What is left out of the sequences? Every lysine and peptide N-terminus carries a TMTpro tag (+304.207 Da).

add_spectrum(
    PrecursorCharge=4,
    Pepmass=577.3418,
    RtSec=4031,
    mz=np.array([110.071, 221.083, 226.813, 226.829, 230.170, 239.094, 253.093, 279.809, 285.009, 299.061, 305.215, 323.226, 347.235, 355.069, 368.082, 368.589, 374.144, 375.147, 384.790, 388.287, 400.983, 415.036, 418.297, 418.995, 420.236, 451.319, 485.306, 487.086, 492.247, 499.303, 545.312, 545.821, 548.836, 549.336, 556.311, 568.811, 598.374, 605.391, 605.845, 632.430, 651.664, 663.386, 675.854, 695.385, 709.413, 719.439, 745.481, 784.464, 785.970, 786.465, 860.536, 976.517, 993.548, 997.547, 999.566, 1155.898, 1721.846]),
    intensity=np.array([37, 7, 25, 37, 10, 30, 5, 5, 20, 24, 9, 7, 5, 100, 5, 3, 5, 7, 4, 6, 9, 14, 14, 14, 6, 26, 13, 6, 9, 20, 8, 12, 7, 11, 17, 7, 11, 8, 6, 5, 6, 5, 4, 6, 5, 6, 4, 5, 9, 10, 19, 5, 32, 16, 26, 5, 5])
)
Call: LLTLDHVVPASHNGPK, probability 99%
Modified residues: only the fixed ones | Chemical formula: C92[13C]14H174N24[15N]4O28 | Precursor error: -1.0 ppm | Protein match: C2H2-type domain-containing protein (B9G79_16635, A0A1Z3NC91) | Location: 99-114 | Precursor neutral mass: 2305.338 Da | Residues the ladder does not order: L2-T3, L4-D5, P9-H12, G14-P15
Explained peaks:
| m/z | ion |
|---|---|
| 110.07 | immonium H |
| 451.32 | y1 |
| 499.30 | b6^2 |
| 860.54 | b5 |
| 556.31 | y8^2 |
| 418.30 | b1 |
| 598.37 | b8^2 |
| 305.22 | intact tag |
| 605.39 | y3 |
| 548.84 | b7^2 |
| 719.44 | y4 |
| 420.24 | y5-NH3^2 |
| 605.85 | y9^2 |
| 632.43 | b3 |

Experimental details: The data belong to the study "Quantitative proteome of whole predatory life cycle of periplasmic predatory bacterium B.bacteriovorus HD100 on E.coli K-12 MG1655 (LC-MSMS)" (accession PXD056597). The sample derives from Bdellovibrio bacteriovorus HD100. Sample conditions: strain: HD100 and K-12 MG1655; material: cell pellet; genotype: wild type; medium: Ca/HEPES buffer. The peptides result from digestion with trypsin. Mass spectrometer: Orbitrap Fusion Lumos.